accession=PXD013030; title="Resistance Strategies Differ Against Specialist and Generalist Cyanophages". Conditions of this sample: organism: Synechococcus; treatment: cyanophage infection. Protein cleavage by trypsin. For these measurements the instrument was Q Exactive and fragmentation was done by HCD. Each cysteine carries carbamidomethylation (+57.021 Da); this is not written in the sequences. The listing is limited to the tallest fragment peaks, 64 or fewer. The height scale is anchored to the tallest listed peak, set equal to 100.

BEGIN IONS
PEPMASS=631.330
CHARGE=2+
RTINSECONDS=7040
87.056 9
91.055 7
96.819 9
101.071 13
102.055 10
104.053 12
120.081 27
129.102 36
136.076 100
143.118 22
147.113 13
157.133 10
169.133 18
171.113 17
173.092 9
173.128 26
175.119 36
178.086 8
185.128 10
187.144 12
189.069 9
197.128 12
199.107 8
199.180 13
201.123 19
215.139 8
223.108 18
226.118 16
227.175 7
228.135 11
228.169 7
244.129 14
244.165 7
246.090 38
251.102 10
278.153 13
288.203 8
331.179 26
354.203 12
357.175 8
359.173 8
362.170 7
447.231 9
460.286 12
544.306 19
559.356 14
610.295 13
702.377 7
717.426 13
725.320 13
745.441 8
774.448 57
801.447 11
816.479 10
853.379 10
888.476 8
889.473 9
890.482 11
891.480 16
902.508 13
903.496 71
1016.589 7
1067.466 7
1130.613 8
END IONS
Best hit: MGGLEGSAVTAIR
Estimated probability: 99%
Theoretical neutral mass: 1260.6496 Da; Explained intensity: 33%; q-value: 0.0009; Cleavage: one end was not made by the enzyme
Identified fragments:
- 903.496: y9
- 774.448: y8
- 246.090: b3
- 175.119: y1
- 331.179: a4
- 559.356: y5
- 717.426: y7
- 104.053: immonium M
- 460.286: y4
- 228.135: GGL internal
- 102.055: immonium E
- 189.069: b2
- 288.203: y2
- 357.175: GGLE internal
- 359.173: b4
- 1130.613: y12